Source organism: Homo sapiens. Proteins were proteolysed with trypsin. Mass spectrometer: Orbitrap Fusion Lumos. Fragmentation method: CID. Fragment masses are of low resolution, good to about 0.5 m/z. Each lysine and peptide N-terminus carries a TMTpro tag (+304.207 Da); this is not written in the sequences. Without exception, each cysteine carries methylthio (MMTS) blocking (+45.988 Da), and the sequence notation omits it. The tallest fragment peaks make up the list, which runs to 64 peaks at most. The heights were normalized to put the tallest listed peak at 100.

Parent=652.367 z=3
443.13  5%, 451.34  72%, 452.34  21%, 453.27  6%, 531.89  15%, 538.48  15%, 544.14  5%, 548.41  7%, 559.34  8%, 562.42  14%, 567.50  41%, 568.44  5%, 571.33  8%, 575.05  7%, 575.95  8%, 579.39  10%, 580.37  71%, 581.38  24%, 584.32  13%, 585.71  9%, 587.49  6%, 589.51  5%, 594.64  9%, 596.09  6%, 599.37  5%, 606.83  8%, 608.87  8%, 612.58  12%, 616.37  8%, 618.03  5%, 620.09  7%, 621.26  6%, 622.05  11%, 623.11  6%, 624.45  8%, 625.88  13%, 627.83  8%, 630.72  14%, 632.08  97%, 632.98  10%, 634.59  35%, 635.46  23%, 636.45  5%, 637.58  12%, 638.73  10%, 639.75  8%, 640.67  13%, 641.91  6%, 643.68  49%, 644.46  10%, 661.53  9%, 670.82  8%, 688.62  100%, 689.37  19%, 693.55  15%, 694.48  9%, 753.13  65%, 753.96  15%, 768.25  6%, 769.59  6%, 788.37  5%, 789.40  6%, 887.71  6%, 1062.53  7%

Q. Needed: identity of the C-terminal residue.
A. Lysine, K.

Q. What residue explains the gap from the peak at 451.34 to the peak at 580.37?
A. The spacing comes out at 129.03. That corresponds to glutamate (E), residue mass 129.04.

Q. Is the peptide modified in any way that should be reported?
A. No.

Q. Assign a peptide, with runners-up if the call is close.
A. {"ISDAELEAELEK": "confident, 99%"}

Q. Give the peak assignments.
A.
451.34 → y1
580.37 → y2
693.55 → y3
769.59 → y11^2+
1062.53 → b7
531.89 → b7^2+
567.50 → b8^2+
632.08 → b9^2+
688.62 → b10^2+
753.13 → b11^2+
562.42 → y2-H2O
452.34 → y1 13C
581.38 → y2 13C
694.48 → y3 13C

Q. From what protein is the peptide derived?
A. Charged multivesicular body protein 7 (CHMP7, Q8WUX9), residues 416 to 427.

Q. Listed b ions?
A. b7, b8, b9, b10 and b11.

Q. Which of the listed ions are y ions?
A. y1, y2, y3 and y11.

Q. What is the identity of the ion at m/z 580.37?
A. Assignment for m/z 580.37: y2, i.e. the last 2 residues (EK), charge 1+.